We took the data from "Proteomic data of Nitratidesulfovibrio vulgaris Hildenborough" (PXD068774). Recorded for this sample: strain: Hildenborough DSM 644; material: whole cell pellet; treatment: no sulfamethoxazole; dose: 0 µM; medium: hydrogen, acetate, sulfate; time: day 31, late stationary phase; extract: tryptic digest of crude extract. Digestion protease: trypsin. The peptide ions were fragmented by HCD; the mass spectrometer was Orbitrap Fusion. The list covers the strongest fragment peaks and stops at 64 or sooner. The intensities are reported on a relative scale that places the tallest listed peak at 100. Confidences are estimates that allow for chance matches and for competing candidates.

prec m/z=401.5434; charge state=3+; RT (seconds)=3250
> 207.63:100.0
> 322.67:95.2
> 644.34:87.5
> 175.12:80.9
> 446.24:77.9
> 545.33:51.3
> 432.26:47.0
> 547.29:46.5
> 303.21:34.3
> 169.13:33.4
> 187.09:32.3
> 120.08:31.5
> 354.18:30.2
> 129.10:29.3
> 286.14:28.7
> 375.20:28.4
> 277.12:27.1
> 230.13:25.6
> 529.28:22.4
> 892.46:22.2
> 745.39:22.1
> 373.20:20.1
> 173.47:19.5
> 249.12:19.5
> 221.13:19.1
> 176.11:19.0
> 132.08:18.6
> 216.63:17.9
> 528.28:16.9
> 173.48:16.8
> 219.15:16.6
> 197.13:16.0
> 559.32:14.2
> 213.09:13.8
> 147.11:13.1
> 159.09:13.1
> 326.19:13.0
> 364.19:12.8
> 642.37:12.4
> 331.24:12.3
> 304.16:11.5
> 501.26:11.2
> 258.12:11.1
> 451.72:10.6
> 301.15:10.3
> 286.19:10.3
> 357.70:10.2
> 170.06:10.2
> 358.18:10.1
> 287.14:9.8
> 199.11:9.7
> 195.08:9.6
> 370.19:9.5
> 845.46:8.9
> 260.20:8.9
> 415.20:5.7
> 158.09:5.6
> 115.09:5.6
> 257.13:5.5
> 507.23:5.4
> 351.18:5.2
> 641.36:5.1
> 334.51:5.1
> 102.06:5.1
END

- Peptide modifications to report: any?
  Modifications to report: none.

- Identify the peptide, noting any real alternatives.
  NPVFTPDEKR - secure

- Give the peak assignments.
  102.06 E immonium | 120.08 F immonium | 158.09 y1-NH3 | 169.13 PV-CO internal | 175.12 y1 | 195.08 b2-NH3 | 197.13 PV internal | 207.63 y3-H2O(2+) | 213.09 PD internal | 216.63 y3(2+) | 221.13 FT-CO internal | 249.12 FT internal | 286.19 y2-NH3 | 303.21 y2 | 322.67 y5(2+) | 364.19 y6-H2O(2+) | 373.20 y6(2+) | 432.26 y3 | 547.29 y4 | 644.34 y5 | 745.39 y6 | 892.46 y7
Apparently also in the isolation window: INKGDILAAER [z=3] - 304.16 y2 | 375.20 y3 | 446.24 y4 | 528.28 b5 | 559.32 y5 | 641.36 b6